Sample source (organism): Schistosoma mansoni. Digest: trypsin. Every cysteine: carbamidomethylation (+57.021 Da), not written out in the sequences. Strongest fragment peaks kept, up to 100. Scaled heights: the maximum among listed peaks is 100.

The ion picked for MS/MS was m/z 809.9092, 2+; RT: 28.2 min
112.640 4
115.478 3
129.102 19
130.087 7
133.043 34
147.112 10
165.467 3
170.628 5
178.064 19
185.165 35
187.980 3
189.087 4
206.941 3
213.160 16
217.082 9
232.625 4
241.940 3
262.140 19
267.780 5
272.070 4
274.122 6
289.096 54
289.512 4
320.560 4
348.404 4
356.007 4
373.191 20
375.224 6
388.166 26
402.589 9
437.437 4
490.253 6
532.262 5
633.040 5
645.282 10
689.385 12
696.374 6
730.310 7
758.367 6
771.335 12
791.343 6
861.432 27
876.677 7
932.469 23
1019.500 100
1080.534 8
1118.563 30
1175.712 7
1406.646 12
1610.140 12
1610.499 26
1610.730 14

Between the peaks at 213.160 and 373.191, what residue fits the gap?
Gap of 160.031 observed, consistent with residue mass 160.031 for cysteine (C) with carbamidomethylation.

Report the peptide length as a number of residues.
The peptide is 15 residues long.

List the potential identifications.
#1 VICQVSAGDKADIDK | confident

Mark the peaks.
mz,ion
129.102,y1-H2O
130.087,y1-NH3
133.043,imm C(cam)
147.112,y1
185.165,a2
213.160,b2
262.140,y2
274.122,internal-IC
289.096,internal-CQ
373.191,b3
375.224,y3
388.166,internal-CQV
490.253,y4
689.385,y6
861.432,y8
932.469,y9
1019.500,y10
1118.563,y11
1406.646,y13

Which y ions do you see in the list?
y1, y2, y3, y4, y6, y8, y9, y10, y11 and y13.

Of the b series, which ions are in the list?
b2 and b3.

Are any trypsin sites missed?
The number of missed sites is 1: after K10.

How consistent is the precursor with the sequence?
Expected m/z 809.9089; deviation +0.4 ppm.